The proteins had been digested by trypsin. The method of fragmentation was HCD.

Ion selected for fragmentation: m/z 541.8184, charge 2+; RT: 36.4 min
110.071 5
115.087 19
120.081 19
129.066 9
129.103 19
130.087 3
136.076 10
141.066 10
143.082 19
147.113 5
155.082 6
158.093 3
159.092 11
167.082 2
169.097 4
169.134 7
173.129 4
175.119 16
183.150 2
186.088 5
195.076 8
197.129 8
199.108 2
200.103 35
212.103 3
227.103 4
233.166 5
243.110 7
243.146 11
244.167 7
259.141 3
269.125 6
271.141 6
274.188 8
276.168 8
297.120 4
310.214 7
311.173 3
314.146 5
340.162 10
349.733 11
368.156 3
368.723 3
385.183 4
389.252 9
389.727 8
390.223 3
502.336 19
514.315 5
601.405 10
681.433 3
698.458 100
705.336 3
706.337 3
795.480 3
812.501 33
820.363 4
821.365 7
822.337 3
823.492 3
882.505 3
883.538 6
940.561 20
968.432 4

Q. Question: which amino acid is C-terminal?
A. Arginine, i.e. R.

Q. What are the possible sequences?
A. AAGANPVLITR, 99%

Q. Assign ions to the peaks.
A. [(175.119, "y1 +R"), (276.168, "y2 +T"), (389.252, "y3 +I"), (502.336, "y4 +L"), (601.405, "y5 +V"), (698.458, "y6 +P"), (349.733, "y6 2+"), (812.501, "y7 +N"), (883.538, "y8 +A"), (940.561, "y9 +G"), (143.082, "b2 +AA"), (200.103, "b3 +G"), (271.141, "b4 +A"), (385.183, "b5 +N"), (158.093, "y1-NH3"), (259.141, "y2-NH3"), (681.433, "y6-NH3"), (795.480, "y7-NH3"), (368.156, "b5-NH3"), (115.087, "a2"), (243.146, "a4"), (129.066, "int(AG)"), (169.134, "int(PV-CO)"), (186.088, "int(AN)"), (197.129, "int(PV)"), (212.103, "int(NP)"), (243.110, "int(GAN)"), (310.214, "int(PVL)"), (311.173, "int(NPV)"), (314.146, "int(AGAN)"), (340.162, "int(GANP)")]

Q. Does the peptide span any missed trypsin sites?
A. Missed cleavages: none.

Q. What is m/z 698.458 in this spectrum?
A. At m/z 698.458 the ion is y6, which denotes the last 6 residues (PVLITR), charge 1+.

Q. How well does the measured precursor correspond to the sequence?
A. We calculate m/z 541.8195, so the error is -2.0 ppm.